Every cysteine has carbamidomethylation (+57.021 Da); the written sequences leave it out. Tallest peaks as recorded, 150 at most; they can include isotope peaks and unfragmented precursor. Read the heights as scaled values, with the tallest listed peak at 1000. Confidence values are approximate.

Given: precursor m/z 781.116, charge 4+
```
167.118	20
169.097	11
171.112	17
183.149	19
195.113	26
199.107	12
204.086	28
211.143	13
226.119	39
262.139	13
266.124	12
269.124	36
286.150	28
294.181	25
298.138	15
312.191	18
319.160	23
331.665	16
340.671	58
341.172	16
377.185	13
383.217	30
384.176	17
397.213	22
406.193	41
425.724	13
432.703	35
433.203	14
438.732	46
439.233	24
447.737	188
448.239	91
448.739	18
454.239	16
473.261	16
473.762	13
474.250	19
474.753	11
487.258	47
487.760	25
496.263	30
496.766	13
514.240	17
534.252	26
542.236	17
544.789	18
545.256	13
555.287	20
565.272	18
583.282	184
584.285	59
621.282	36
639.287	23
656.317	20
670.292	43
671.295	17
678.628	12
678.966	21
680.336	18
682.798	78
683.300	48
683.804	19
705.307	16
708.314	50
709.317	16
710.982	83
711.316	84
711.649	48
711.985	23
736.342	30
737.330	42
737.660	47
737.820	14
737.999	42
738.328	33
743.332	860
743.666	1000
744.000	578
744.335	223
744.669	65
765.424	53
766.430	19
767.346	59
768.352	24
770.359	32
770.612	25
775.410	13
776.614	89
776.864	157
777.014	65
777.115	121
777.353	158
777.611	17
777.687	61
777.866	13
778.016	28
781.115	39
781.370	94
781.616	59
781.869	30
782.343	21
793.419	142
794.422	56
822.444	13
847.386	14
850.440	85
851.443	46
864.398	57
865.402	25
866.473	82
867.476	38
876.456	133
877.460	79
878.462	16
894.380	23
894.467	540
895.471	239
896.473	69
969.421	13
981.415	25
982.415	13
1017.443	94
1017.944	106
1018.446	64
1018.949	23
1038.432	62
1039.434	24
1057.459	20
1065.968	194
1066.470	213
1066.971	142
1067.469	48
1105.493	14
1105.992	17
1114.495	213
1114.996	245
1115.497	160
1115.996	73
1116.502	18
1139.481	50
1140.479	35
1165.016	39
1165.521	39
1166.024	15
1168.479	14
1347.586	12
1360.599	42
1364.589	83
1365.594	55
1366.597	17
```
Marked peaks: 262.14 (y2+ +DK) | 319.16 (y3+ +G) | 406.19 (y4+ +S) | 534.25 (y6+ +GA) | 621.28 (y7+ +S) | 708.31 (y8+ +S) | 894.38 (y10+ +GE) | 981.42 (y11+ +S) | 1038.43 (y12+ +G) | 1139.48 (y13+ +T) | 1364.59 (y15+ +PQ) | 682.80 (y15++) | 1017.44 (y21++) | 678.63 (y21+++) | 1065.97 (y22++ +P) | 710.98 (y22+++) | 1114.50 (y23++ +P) | 743.33 (y23+++) | 1165.02 (y24++ +T) | 777.01 (y24+++) | 286.15 (b2+ +ER) | 454.24 (b4+ +PA) | 583.28 (b5+ +E) | 680.34 (b6+ +P) | 340.67 (b6++) | 793.42 (b7+ +L) | 397.21 (b7++) | 894.47 (b8+ +T) | 447.74 (b8++) | 496.26 (b9++ +P) | 544.79 (b10++ +P) | 737.82 (y16-H2O++) | 1057.46 (y22-NH3++) | 1105.49 (y23-H2O++) | 269.12 (b2-NH3+) | 565.27 (b5-H2O+) | 331.67 (b6-H2O++) | 775.41 (b7-H2O+) | 876.46 (b8-H2O+) | 438.73 (b8-H2O++) | 487.26 (b9-H2O++) | 555.29 (a5+) | 765.42 (a7+) | 866.47 (a8+) | 776.61 (parent-H2O++++) | 776.86 (parent-NH3++++) | 781.12 (parent++++) | 167.12 (internal-PP-CO) | 169.10 (internal-PA) | 171.11 (internal-TP-CO) | 183.15 (internal-PL-CO) | 195.11 (internal-PP) | 199.11 (internal-TP) | 211.14 (internal-PL) | 226.12 (internal-QP) | 266.12 (internal-HQ) | 294.18 (internal-PLT-H2O) | 298.14 (internal-PAE) | 312.19 (internal-PLT) | 542.24 (internal-PSYGH) | 639.29 (internal-PPSYGH) | 670.29 (internal-PSYGHQ) | 341.17 (b6++ iso1) | 439.23 (b8-H2O++ iso1) | 448.24 (b8++ iso1) | 448.74 (b8++ iso2) | 487.76 (b9-H2O++ iso1) | 496.77 (b9++ iso1) | 584.29 (b5+ iso1) | 671.30 (internal-PSYGHQ iso1) | 678.97 (y21+++ iso1) | 683.30 (y15++ iso1) | 683.80 (y15++ iso2) | 709.32 (y8+ iso1) | 711.32 (y22+++ iso1) | 711.65 (y22+++ iso2) | 711.99 (y22+++ iso3) | 743.67 (y23+++ iso1) | 744.00 (y23+++ iso2) | 744.34 (y23+++ iso3) | 766.43 (a7+ iso1) | 777.12 (parent-NH3++++ iso1) | 777.35 (y24+++ iso1) | 777.69 (y24+++ iso2) | 778.02 (y24+++ iso3) | 781.37 (parent++++ iso1) | 781.62 (parent++++ iso2) | 781.87 (parent++++ iso3) | 794.42 (b7+ iso1) | 867.48 (a8+ iso1) | 877.46 (b8-H2O+ iso1) | 878.46 (b8-H2O+ iso2) | 895.47 (b8+ iso1) | 896.47 (b8+ iso2) | 982.42 (y11+ iso1) | 1017.94 (y21++ iso1) | 1018.45 (y21++ iso2) | 1018.95 (y21++ iso3) | 1039.43 (y12+ iso1) | 1066.47 (y22++ iso1) | 1066.97 (y22++ iso2) | 1067.47 (y22++ iso3) | 1105.99 (y23-H2O++ iso1) | 1115.00 (y23++ iso1) | 1115.50 (y23++ iso2) | 1116.00 (y23++ iso3) | 1140.48 (y13+ iso1) | 1165.52 (y24++ iso1) | 1166.02 (y24++ iso2) | 1365.59 (y15+ iso1) | 1366.60 (y15+ iso2)
Sequence: ERPAEPLTPPPSYGHQPQTGSGESSGASGDK
Posterior probability: 0.99
PTMs: none
Calculated mass: 3120.4384 Da
Matched intensity: 90%
Observed mass: 3120.435 Da

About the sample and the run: The protein sample was treated with trypsin for digestion. Fragmented by HCD.